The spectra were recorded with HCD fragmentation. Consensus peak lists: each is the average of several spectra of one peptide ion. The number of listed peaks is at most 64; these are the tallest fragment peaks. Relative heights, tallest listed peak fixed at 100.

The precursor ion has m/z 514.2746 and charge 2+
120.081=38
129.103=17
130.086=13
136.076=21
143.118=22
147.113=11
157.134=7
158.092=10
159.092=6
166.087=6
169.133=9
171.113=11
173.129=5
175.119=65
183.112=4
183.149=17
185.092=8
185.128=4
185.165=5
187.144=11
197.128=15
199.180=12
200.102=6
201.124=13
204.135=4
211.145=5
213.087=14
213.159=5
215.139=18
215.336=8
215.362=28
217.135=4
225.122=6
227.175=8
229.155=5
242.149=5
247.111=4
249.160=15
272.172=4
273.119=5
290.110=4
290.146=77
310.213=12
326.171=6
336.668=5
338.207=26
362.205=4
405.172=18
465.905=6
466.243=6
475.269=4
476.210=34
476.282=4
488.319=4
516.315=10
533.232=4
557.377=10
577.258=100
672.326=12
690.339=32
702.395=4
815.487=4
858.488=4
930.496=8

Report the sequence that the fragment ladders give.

Precursor m/z 514.2746 at 2+ works out to 1026.535 Da neutral mass.

From the C-terminus, the y series, with water plus one proton (19.018) as its origin:
y1 175.119: +156.101 = R
y2 290.146: +115.027 = D
y3 405.172: +115.026 = D
y4 476.210: +71.038 = A
y5 577.258: +101.048 = T
y6 690.339: +113.081 = L/I
Step from the last y ion to MH+: 337.20 = an unassigned stretch

Stepping through the b ions from the N-terminus, beginning from a proton (1.007):
b? 225.122: +224.115 = an unassigned stretch
b? 338.207: +113.085 = L/I

Sequence with mass gaps: <gap 224.115>LLTADDR. L stands for leucine or isoleucine, which have the same mass.

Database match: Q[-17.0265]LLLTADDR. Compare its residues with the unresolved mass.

224.115 = Q[-17.0265]L (calculated 224.116)
Its calculated mass is 1026.535 Da, and the precursor gives 1026.535.

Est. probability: 99%
Marked peaks:
  175.12 y1+
  290.15 y2+
  405.17 y3+
  476.21 y4+
  577.26 y5+
  690.34 y6+
  225.12 b2+
  338.21 b3+
  158.09 y1-NH3+
  273.12 y2-NH3+
  672.33 y6-H2O+
  336.67 y6-H2O++
  197.13 a2+
  310.21 a3+
  187.14 int. LT-CO
  199.18 int. LL-CO
  215.14 int. LT
  227.18 int. LL